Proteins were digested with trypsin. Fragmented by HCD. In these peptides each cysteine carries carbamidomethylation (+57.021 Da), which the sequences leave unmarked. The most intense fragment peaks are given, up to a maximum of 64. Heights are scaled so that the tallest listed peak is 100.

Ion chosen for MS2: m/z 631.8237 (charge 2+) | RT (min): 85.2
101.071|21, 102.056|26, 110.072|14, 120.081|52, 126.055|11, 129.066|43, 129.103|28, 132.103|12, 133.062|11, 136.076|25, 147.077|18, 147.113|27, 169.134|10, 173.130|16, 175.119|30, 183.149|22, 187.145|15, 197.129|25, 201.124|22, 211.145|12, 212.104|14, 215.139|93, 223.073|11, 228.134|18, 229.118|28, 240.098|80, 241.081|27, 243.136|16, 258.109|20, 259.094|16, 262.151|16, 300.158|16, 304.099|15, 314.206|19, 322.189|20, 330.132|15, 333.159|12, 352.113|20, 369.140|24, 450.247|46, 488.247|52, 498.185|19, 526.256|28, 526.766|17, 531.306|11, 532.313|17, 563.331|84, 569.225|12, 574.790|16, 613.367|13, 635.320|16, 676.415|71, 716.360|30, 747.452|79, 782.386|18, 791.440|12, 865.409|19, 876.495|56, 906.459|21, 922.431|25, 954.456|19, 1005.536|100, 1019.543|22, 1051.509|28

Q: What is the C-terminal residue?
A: Arginine, i.e. R.

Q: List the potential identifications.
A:
1. EQEEALLQFR (prob. 99%)

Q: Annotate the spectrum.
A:
101.071 imm Q
102.056 a1
120.081 imm F
175.119 y1
240.098 b2-H2O
241.081 b2-NH3
258.109 b2
259.094 int(EE)
322.189 y2
330.132 int(EEA)
369.140 b3-H2O
450.247 y3
498.185 b4-H2O
563.331 y4
569.225 b5-H2O
676.415 y5
747.452 y6
876.495 y7
1005.536 y8

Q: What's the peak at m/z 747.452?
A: Ion: y6. m/z: 747.452. Corresponds to the last 6 residues (ALLQFR), charge 1+.

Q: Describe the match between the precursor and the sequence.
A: Error +2.0 ppm vs. calculated m/z 631.8224.